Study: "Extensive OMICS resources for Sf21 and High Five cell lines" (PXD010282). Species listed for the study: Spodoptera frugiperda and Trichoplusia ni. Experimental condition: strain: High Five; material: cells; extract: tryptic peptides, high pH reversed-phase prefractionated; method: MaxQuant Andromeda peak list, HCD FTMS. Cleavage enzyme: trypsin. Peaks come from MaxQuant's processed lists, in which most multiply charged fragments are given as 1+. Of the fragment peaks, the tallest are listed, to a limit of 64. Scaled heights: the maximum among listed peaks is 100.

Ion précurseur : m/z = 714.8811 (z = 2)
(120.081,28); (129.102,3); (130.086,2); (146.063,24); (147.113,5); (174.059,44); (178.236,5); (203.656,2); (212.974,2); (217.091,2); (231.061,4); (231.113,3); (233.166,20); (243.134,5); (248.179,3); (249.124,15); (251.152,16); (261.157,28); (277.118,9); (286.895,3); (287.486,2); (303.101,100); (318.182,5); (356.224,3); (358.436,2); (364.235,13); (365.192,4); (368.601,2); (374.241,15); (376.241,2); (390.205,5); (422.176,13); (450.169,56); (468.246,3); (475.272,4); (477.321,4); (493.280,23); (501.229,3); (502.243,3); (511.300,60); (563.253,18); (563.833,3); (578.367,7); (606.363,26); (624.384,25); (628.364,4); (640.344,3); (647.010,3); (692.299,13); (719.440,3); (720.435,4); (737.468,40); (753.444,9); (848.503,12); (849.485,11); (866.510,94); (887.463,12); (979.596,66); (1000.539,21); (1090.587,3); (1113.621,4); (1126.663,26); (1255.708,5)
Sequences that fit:
  (ac)-MEFIELIHINK - firm
Modified residues: acetylation on the N-terminus | Share of listed intensity explained: 82% | Backbone bonds with an ion: 10 of 10 | Measured neutral mass: 1427.748 Da | Stretches of unproven order: none
Identified fragments: y1 147.113, y2 261.157, y3 374.241, y4 511.300, y5 624.384, y6 737.468, y7 866.510, y8 979.596, y9 1126.663, y9 2+ 563.833, y10 1255.708, b1 174.059, b2 303.101, b3 450.169, b4 563.253, b5 692.299, y1-H2O 129.102, y1-NH3 130.086, y6-NH3 720.435, y7-H2O 848.503, y7-NH3 849.485, a1 146.063, a3 422.176, internal-IE 243.134, internal-EF-CO 249.124, internal-IH 251.152, internal-EF 277.118, internal-LIH 364.235, internal-HIN 365.192, internal-EFI 390.205, internal-LIHI 477.321, internal-ELIH 493.280, imm F 120.081